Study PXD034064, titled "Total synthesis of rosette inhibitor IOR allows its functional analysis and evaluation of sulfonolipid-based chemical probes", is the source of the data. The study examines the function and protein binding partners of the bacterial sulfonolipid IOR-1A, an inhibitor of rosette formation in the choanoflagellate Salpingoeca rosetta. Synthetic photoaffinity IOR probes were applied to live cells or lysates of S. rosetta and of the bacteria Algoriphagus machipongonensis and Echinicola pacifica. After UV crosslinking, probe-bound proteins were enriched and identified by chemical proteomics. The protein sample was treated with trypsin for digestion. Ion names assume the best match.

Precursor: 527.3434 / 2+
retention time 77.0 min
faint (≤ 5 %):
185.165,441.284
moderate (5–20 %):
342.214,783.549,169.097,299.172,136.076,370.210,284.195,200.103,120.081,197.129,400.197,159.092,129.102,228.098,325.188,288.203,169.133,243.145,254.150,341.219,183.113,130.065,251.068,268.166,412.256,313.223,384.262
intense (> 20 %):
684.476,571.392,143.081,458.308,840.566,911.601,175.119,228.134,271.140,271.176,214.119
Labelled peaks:
175.119 y1 +R
288.203 y2 +L
458.308 y4 +GL
571.392 y5 +L
684.476 y6 +L
783.549 y7 +V
840.566 y8 +G
911.601 y9 +A
143.081 b2 +AA
214.119 b3 +A
271.140 b4 +G
370.210 b5 +V
271.176 y2-NH3
384.262 y3-NH3
441.284 y4-NH3
243.145 a4
342.214 a5
200.103 int(AAG)
228.134 int(AGV)
284.195 int(LLG)
299.172 int(AAGV)
341.219 int(AGVL)
Likeliest peptide: AAAGVLLGLLR
Probability: 0.99
Chemical formula: C48H88N14O12 | Precursor mass error: +1.5 ppm | Intensity explained: 82% | Bond coverage: 8 of 10 | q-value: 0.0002 | Species: Salpingoeca rosetta | Neutral mass: 1052.672 Da | Stretches of unproven order: G8-L9